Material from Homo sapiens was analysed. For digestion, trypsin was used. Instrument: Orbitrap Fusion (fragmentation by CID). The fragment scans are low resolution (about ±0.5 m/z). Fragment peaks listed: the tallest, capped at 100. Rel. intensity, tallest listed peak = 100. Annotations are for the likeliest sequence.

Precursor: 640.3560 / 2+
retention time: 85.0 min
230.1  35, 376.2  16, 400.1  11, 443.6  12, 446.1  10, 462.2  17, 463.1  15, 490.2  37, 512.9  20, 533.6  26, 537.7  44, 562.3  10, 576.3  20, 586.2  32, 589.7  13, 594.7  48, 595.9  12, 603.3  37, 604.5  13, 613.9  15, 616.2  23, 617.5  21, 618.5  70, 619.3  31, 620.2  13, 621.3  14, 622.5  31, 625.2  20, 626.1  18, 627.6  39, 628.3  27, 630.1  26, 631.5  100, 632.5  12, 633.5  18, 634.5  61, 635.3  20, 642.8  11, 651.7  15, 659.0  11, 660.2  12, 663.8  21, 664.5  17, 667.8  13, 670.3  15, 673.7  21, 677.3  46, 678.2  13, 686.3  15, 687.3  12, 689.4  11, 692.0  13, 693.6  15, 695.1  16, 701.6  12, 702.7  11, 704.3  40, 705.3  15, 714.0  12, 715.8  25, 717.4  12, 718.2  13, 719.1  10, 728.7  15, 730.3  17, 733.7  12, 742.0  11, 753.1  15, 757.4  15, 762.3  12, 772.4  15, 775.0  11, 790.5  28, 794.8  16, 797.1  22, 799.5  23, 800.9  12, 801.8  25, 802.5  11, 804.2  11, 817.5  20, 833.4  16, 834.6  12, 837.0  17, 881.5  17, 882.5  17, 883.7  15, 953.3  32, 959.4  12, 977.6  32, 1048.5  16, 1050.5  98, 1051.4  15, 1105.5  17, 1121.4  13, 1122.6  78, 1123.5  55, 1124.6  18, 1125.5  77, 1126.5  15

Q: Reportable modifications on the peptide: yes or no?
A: Yes, it carries a TMT 6/10/11-plex tag on the N-terminus and carbamidomethylation on C6.

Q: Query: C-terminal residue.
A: Residue: arginine (R).

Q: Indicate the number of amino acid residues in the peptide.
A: 9 residues in total.

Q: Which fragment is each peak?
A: y5 (576.3); y6 (677.3); y7 (790.5); y8 (953.3); b2 (490.2); b3 (603.3); b4 (704.3); b5 (817.5); b6 (977.6); b7 (1048.5); y4-NH3 (446.1); y6-NH3 (660.2); y7-H2O (772.4); b6-H2O (959.4); a2 (462.2); p-H2O^2 (631.5); y6+i (678.2); b4+i (705.3)

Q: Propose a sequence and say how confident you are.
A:
#1 [TMT6plex]-PYLTLC[Carbamidomethyl]AGR	secure, 99%

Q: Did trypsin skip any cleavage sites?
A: It has none.

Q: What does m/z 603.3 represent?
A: The signal at m/z 603.3 corresponds to b3, namely the first 3 residues (PYL), charge 1+.

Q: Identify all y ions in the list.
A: y5, y6, y7 and y8.